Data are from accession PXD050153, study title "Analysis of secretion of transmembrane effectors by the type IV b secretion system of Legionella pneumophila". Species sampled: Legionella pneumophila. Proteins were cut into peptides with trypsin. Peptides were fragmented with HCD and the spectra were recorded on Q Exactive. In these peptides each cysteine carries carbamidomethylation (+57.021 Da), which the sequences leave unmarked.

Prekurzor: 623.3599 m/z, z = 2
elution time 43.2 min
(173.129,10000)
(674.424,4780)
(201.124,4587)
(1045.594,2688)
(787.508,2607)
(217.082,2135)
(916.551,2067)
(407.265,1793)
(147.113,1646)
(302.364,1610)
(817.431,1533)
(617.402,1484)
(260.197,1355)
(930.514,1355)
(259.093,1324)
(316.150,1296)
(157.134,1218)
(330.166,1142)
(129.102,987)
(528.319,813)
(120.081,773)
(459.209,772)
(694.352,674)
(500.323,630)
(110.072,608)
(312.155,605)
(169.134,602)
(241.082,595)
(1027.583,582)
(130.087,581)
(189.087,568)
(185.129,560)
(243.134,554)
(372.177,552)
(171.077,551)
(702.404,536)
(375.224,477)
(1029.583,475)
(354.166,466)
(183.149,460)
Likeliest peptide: SLEELGPIFIK, confident
Monoisotopic mass: 1244.7016 Da
Cleavages seen: 8 of 10
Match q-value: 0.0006
Ions assigned:
(173.129,10000) [a2]
(674.424,4780) [y6]
(201.124,4587) [b2]
(1045.594,2688) [y9]
(787.508,2607) [y7]
(217.082,2135) [unassigned]
(916.551,2067) [y8]
(407.265,1793) [y3]
(147.113,1646) [y1]
(302.364,1610) [unassigned]
(817.431,1533) [unassigned]
(617.402,1484) [y5]
(260.197,1355) [y2]
(930.514,1355) [unassigned]
(259.093,1324) [int. EE]
(316.150,1296) [unassigned]
(157.134,1218) [unassigned]
(330.166,1142) [b3]
(129.102,987) [y1-H2O]
(528.319,813) [unassigned]
(120.081,773) [immonium F]
(459.209,772) [b4]
(694.352,674) [unassigned]
(500.323,630) [unassigned]
(110.072,608) [unassigned]
(312.155,605) [b3-H2O]
(169.134,602) [unassigned]
(241.082,595) [int. EE-H2O]
(1027.583,582) [y9-H2O]
(130.087,581) [y1-NH3]
(189.087,568) [unassigned]
(185.129,560) [unassigned]
(243.134,554) [int. LE]
(372.177,552) [int. LEE]
(171.077,551) [unassigned]
(702.404,536) [unassigned]
(375.224,477) [unassigned]
(1029.583,475) [unassigned]
(354.166,466) [int. LEE-H2O]
(183.149,460) [unassigned]